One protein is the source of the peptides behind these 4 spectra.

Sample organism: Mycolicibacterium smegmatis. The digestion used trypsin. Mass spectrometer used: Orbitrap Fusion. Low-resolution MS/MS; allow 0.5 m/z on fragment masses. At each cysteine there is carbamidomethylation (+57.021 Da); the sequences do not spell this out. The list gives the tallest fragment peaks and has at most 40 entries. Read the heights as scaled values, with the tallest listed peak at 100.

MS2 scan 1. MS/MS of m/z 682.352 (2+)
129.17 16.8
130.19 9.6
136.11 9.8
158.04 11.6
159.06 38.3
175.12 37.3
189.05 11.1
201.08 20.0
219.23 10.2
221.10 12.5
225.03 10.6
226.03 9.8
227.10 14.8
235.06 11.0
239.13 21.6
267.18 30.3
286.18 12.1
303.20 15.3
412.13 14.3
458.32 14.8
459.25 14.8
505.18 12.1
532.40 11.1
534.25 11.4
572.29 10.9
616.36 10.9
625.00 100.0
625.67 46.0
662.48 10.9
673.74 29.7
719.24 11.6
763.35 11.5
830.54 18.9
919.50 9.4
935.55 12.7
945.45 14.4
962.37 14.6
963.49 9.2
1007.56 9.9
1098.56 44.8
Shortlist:
1) DFRDQATLIER, 99%
Ions assigned: y10++ at 625.00, y1 at 175.12, y7 at 830.54, y8 at 945.45, y2-H2O at 286.18, y1-NH3 at 158.04, b4 at 534.25, a2 at 235.06, b5 at 662.48, a8 at 919.50

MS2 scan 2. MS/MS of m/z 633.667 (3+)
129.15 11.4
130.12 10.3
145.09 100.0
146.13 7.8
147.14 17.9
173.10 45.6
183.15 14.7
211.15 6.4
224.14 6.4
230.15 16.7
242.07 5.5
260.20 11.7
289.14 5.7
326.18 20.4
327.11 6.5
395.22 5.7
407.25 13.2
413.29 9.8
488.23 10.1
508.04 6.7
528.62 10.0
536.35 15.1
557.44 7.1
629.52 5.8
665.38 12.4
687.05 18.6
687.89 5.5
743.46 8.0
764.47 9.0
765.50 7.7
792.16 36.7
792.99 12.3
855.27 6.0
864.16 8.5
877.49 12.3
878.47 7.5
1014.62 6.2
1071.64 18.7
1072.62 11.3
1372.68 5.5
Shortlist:
1) TAGSPLDSVGHLVEEFLK, 99%
Ions assigned: a2 at 145.09, b2 at 173.10, y14++ at 792.16, y9 at 1071.64, y12++ at 687.05, y1 at 147.14, b3 at 230.15, y4 at 536.35, y3 at 407.25, y5 at 665.38, y7 at 877.49, y2 at 260.20, y1-H2O at 129.15, y9 13C at 1072.62, y14+++ at 528.62, y6 at 764.47, y16++ at 864.16, y13++ at 743.46, y7 13C at 878.47, y15+++ at 557.44, y8++ at 508.04, y8 at 1014.62, y11++ at 629.52, a4 at 289.14, y12 at 1372.68

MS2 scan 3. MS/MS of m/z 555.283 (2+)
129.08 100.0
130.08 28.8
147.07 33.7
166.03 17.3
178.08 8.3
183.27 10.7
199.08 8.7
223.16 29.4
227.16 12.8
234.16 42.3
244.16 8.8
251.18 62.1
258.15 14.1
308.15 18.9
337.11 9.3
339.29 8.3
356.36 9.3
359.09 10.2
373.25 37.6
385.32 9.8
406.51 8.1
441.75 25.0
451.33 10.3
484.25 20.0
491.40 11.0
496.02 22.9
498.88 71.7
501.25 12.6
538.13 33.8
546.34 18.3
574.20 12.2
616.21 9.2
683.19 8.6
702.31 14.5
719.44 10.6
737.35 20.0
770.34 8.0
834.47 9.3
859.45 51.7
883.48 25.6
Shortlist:
1) LHGSVDQPEK, 99%
Ions assigned: y1-H2O at 129.08, y9++ at 498.88, b2 at 251.18, y8 at 859.45, y3 at 373.25, y1 at 147.07, a2 at 223.16, b7 at 737.35, y4-NH3 at 484.25, b3 at 308.15, prec-H2O++ at 546.34, y2-H2O at 258.15, y4 at 501.25, b7-H2O at 719.44, b8 at 834.47, y5 at 616.21

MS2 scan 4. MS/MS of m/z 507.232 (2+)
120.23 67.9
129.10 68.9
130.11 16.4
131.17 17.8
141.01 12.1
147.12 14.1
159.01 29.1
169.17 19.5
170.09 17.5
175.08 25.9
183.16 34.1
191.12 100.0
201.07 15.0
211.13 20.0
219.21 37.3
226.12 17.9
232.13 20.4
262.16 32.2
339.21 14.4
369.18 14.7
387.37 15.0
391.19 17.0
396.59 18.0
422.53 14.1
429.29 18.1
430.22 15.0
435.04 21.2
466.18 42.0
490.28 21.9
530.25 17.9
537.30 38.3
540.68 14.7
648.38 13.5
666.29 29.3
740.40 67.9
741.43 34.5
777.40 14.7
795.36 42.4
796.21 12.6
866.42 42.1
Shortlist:
1) FAEEAGFDK, 99%
Ions assigned: a2 at 191.12, y1-H2O at 129.10, y7 at 795.36, y8 at 866.42, y4 at 466.18, y5 at 537.30, b2 at 219.21, y2 at 262.16, y6 at 666.29, b5-H2O at 530.25, y3-H2O at 391.19, b2-H2O at 201.07, y7-H2O at 777.40, y1 at 147.12, y7 13C at 796.21

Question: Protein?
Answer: Uncharacterized protein (MSMEI_1229, I7F7Z3).

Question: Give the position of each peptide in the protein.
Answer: FAEEAGFDK (231-239), DFRDQATLIER (249-259), LHGSVDQPEK (335-344), TAGSPLDSVGHLVEEFLK (491-508).

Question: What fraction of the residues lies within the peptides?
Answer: Coverage 9% (48/512 residues).